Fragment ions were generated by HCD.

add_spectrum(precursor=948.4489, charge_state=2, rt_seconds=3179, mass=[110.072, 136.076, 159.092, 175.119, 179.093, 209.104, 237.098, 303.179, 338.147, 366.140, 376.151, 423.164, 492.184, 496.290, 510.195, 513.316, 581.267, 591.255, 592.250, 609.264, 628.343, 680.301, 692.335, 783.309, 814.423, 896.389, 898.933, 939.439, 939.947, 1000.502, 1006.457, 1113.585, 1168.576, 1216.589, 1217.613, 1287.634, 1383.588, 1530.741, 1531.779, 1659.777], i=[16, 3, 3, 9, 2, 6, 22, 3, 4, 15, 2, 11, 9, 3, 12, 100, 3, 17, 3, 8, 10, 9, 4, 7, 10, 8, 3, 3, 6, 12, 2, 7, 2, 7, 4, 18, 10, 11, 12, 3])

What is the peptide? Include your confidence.
- (+42.01)-HEGSVAC(+57.02)LWWDPIQR: 95%
- (+42.01)-HGESVAC(+57.02)LWWDPIQR: 5%
Two adjacent residues could be the other way round.

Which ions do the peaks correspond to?
513.316 y(4); 110.072 immonium H; 366.140 b(3); 1000.502 y(7); 1530.741 y(12); 814.423 y(6); 1383.588 b(11); 628.343 y(5); 175.119 y(1); 896.389 b(8); 783.309 b(7); 1113.585 y(8); 939.947 precursor-NH3++; 338.147 a(3); 496.290 y(4)-NH3; 159.092 immonium W; 303.179 y(2); 939.439 precursor-H2O++

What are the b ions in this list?
b3, b7, b8 and b11.

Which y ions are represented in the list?
y1, y2, y4, y5, y6, y7, y8 and y12.

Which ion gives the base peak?
m/z 513.316 is labelled y(4), which refers to the last 4 residues (PIQR), charge 1+.